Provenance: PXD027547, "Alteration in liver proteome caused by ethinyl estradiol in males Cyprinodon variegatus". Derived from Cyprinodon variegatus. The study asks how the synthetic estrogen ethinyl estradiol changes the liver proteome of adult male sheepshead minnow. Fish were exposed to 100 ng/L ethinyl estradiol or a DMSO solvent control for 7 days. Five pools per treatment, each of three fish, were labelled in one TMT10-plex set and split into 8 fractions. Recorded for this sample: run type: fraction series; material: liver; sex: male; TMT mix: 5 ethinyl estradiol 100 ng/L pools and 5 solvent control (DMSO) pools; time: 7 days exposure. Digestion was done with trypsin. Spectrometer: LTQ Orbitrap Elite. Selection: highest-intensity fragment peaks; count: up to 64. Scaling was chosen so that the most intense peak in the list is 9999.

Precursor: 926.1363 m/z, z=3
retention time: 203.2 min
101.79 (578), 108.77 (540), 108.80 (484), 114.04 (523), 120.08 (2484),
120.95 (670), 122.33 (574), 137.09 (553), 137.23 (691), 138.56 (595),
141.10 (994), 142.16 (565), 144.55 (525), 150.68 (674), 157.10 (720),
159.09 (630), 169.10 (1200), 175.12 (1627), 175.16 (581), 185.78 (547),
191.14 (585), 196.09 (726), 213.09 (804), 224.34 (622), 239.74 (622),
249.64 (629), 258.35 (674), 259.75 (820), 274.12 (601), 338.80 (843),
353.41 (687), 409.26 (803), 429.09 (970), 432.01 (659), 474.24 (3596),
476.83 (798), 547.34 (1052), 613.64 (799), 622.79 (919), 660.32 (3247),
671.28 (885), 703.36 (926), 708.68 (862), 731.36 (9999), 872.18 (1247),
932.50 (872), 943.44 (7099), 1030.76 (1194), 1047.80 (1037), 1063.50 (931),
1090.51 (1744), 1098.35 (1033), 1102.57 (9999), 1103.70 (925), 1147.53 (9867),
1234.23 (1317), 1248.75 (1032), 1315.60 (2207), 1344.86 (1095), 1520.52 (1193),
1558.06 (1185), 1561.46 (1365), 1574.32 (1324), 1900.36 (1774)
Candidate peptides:
1. [TMT6plex]-EDWAPDFGPALFVPSWGATVTGAR (very likely)
Molecular formula: C127[13C]4H187N30[15N]O36
Calculated mass: 2775.3860 Da
Precursor error: +0.4 ppm
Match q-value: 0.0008
Organism: Cyprinodon variegatus
Precursor neutral mass: 2775.387 Da
Residues whose order the peaks leave open: E1-D2, P5-D6, P9-V13, P14-A23
Assigned peaks:
101.79 (578) ?, 108.77 (540) ?, 108.80 (484) ?, 114.04 (523) ?, 120.08 (2484) Imm-F,
120.95 (670) ?, 122.33 (574) ?, 137.09 (553) ?, 137.23 (691) ?, 138.56 (595) ?,
141.10 (994) internal-AP-CO, 142.16 (565) ?, 144.55 (525) ?, 150.68 (674) ?, 157.10 (720) ?,
159.09 (630) Imm-W, 169.10 (1200) internal-AP, 175.12 (1627) y1, 175.16 (581) ?, 185.78 (547) ?,
191.14 (585) ?, 196.09 (726) ?, 213.09 (804) internal-PD, 224.34 (622) ?, 239.74 (622) ?,
249.64 (629) ?, 258.35 (674) ?, 259.75 (820) ?, 274.12 (601) internal-SW, 338.80 (843) ?,
353.41 (687) ?, 409.26 (803) ?, 429.09 (970) ?, 432.01 (659) ?, 474.24 (3596) b2,
476.83 (798) ?, 547.34 (1052) ?, 613.64 (799) ?, 622.79 (919) ?, 660.32 (3247) b3,
671.28 (885) ?, 703.36 (926) a4, 708.68 (862) ?, 731.36 (9999) b4, 872.18 (1247) ?,
932.50 (872) ?, 943.44 (7099) b6, 1030.76 (1194) ?, 1047.80 (1037) ?, 1063.50 (931) ?,
1090.51 (1744) b7, 1098.35 (1033) ?, 1102.57 (9999) y11, 1103.70 (925) ?, 1147.53 (9867) b8,
1234.23 (1317) ?, 1248.75 (1032) ?, 1315.60 (2207) ?, 1344.86 (1095) ?, 1520.52 (1193) ?,
1558.06 (1185) ?, 1561.46 (1365) ?, 1574.32 (1324) ?, 1900.36 (1774) ?